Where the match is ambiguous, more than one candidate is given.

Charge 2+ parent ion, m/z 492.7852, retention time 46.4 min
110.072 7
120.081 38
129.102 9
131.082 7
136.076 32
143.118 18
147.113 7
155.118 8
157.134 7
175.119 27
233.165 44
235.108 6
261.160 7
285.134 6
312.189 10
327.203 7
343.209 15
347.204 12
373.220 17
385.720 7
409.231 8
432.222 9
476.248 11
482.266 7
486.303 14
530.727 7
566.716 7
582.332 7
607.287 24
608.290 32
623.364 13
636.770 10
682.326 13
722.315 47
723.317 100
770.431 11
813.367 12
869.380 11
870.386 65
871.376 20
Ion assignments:
175.12,y1
373.22,y3
486.30,y4
623.36,y5
312.19,y5^2+
770.43,y6
385.72,y6^2+
110.07,H immonium
120.08,F immonium
First choice: LTFHIPTR (almost certain, 99%)
Theoretical neutral mass: 983.5553 Da
Matched intensity: 20%
Backbone bonds with an ion: 5 of 7
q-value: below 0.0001
Precursor neutral mass: 983.556 Da
Order not shown by the fragments: L1-T2, P6-T7

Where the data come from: The analysed material came from Moorella thermoacetica ATCC 39073. Recorded for this sample: strain: ATCC 39073. Digestion enzyme: trypsin. The peptide ions were fragmented by HCD; the mass spectrometer was Orbitrap Fusion Lumos.